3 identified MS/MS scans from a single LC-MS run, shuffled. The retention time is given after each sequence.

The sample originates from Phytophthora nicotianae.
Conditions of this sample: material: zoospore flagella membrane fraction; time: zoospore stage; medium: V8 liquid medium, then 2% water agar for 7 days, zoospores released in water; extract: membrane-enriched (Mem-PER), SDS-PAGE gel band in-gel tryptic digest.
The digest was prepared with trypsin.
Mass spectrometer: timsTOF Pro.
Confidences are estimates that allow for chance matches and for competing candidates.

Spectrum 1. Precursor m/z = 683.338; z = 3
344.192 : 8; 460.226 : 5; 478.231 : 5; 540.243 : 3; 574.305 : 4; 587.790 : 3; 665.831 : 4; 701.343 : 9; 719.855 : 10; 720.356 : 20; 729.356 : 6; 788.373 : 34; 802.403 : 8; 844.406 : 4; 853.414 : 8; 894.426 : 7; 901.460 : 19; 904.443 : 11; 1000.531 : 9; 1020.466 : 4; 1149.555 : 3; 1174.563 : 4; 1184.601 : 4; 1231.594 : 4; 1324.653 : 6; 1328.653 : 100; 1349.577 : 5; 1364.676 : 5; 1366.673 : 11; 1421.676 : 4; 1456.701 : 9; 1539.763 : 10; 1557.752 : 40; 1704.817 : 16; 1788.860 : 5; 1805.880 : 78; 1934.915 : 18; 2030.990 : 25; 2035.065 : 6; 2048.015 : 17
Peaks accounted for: 701.343 y6, 788.373 y7 +S, 901.460 y8 +I, 1000.531 y9 +V, 1174.563 y10 +C[Propionamide], 587.790 y10++, 1231.594 y11 +G, 1328.653 y12 +P, 1456.701 y13 +Q, 1557.752 y14 +T, 1704.817 y15 +F, 1805.880 y16 +T, 1934.915 y17 +E, 720.356 b6, 719.855 y13-H2O++, 1539.763 y14-H2O, 844.406 y15-NH3++, 1788.860 y16-NH3, 894.426 y16-H2O++, 478.231 TFTQ internal
Candidate sequences:
1) LETFTQPGC[Propionamide]VISGC[Carbamidomethyl]HTVK, 90%
RT: 23.0 min

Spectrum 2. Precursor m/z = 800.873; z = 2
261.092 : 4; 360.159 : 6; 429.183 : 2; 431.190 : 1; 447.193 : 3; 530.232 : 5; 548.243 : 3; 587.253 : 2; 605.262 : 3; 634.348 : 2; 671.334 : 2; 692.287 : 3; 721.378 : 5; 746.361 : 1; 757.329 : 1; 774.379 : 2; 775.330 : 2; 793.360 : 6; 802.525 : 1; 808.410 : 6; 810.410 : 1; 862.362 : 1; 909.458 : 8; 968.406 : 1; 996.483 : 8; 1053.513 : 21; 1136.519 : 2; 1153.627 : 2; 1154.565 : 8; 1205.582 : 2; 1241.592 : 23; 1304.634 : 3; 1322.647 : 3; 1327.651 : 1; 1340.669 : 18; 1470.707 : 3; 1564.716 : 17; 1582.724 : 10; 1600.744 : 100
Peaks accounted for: 634.348 y6, 721.378 y7 +S, 808.410 y8 +S, 909.458 y9 +T, 996.483 y10 +S, 1053.513 y11 +G, 1154.565 y12 +T, 1241.592 y13 +S, 1340.669 y14 +V, 261.092 b2 +ME, 360.159 b3 +V, 447.193 b4 +S, 548.243 b5 +T, 605.262 b6 +G, 1322.647 y14-H2O, 429.183 b4-H2O, 530.232 b5-H2O, 587.253 b6-H2O, 775.330 b8-H2O, 862.362 b9-H2O, 1600.744 p
Candidate sequences:
1) MEVSTGSTSSGSTEIK, 99%
RT: 12.7 min

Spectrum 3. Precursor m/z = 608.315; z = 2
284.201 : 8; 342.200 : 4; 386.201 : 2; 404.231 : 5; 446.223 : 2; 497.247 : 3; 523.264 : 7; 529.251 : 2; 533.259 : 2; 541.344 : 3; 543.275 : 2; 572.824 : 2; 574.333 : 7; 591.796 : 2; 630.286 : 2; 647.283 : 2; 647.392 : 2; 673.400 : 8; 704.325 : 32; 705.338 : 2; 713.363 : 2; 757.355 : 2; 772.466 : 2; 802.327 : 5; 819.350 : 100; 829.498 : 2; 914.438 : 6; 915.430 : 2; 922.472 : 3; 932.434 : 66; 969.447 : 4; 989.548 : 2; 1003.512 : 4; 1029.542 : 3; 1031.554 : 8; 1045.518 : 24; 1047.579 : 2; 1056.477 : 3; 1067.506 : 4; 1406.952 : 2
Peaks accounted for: 533.259 y4, 704.325 y6 +GN, 819.350 y7 +N[Deamidated], 932.434 y8 +L, 1045.518 y9 +L, 523.264 y9++, 284.201 b3 +GIL, 386.201 y3-H2O, 802.327 y7-NH3
Candidate sequences:
1) GILLN[Deamidated]GNEEQK, 99%
RT: 17.3 min